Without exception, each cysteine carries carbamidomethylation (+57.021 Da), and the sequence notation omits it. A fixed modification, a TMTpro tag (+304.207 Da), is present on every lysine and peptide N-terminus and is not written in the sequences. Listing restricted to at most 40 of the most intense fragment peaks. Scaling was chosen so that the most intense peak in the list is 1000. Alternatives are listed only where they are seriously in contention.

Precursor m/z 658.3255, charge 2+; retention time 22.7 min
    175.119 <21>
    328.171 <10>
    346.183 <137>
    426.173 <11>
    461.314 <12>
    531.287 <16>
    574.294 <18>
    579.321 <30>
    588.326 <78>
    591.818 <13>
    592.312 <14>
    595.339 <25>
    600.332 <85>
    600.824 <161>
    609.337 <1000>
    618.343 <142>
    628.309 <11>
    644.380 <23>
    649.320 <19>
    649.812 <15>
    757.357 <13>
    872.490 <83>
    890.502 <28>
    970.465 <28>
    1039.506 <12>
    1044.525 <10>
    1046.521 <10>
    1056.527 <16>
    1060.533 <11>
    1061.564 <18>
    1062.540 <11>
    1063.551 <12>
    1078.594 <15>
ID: RNS[+79.9663]LDGGGR [confident, 99%]
Mods: phosphorylation on S3 | Calculated mass: 1314.6366 Da | Share of listed intensity explained: 65% | Bonds covered: 4 of 8 | Stretches of unproven order: N2-S3, L4-D5
Marked peaks:
- y1, 175.12
- y4, 346.18
- y6, 574.29
- b1, 461.31
- b5, 970.47
- y4-H2O, 328.17
- y8-H3PO4, 757.36
- b3-H3PO4, 644.38
- b5-H3PO4, 872.49
- prec-H3PO4(2+), 609.34
- prec-H2O(2+), 649.32
- prec-NH3(2+), 649.81

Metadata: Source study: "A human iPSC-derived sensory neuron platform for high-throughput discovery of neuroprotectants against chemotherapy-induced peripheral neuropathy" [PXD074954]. The sample derives from Homo sapiens. Conditions of this sample: run type: fraction series; extract: Fe-NTA phosphopeptide enrichment; fraction: 19. Protease used: trypsin. Note that the data were acquired on Orbitrap Ascend with HCD fragmentation.